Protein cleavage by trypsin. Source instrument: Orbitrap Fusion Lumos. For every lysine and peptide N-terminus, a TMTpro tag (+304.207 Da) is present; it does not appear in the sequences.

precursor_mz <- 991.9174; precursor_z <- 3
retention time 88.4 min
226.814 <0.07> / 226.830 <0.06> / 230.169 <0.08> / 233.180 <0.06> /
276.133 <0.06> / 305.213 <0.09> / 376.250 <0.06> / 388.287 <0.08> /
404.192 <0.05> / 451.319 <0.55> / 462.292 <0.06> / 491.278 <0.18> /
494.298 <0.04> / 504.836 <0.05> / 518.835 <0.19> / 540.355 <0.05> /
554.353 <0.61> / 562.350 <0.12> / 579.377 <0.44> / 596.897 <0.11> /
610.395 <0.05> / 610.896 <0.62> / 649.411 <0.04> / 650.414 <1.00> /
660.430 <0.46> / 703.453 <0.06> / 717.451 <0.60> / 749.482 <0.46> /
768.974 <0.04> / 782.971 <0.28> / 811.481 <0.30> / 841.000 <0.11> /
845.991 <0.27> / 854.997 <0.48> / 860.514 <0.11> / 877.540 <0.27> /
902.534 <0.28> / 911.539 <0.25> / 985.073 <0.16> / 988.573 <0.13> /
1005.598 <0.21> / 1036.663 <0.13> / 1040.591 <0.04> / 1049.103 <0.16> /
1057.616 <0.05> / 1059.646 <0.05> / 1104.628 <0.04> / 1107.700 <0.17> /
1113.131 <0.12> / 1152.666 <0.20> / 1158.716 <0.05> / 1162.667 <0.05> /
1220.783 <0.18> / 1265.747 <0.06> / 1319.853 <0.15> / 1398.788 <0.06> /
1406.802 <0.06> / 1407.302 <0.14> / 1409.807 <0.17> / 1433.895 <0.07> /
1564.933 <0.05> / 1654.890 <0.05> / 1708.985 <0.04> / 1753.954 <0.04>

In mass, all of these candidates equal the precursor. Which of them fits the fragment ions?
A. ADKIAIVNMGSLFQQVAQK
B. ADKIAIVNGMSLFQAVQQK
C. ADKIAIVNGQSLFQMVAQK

Best fit: A
How many b and y ions does each candidate match? 34 for A, 27 for B and 21 for C.

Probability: 99%
Annotated peaks: 451.319 [y1+], 579.377 [y2+], 650.414 [y3+], 749.482 [y4+], 877.540 [y5+], 1005.598 [y6+], 1152.666 [y7+], 1265.747 [y8+], 1409.807 [y10+], 1654.890 [y12+], 1753.954 [y13+], 376.250 [b1+], 491.278 [b2+], 462.292 [b3++], 1036.663 [b4+], 518.835 [b4++], 1107.700 [b5+], 554.353 [b5++], 1220.783 [b6+], 610.896 [b6++], 1319.853 [b7+], 660.430 [b7++], 1433.895 [b8+], 717.451 [b8++], 1564.933 [b9+], 782.971 [b9++], 811.481 [b10++], 1708.985 [b11+], 854.997 [b11++], 911.539 [b12++], 985.073 [b13++], 1049.103 [b14++], 1113.131 [b15++], 1162.667 [b16++], 562.350 [y2-NH3+], 860.514 [y5-NH3+], 988.573 [y6-NH3+], 845.991 [b11-H2O++], 902.534 [b12-H2O++], 1040.591 [b14-NH3++], 1104.628 [b15-NH3++], 276.133 [FQ internal], 404.192 [FQQ internal], 305.213 [tag ion]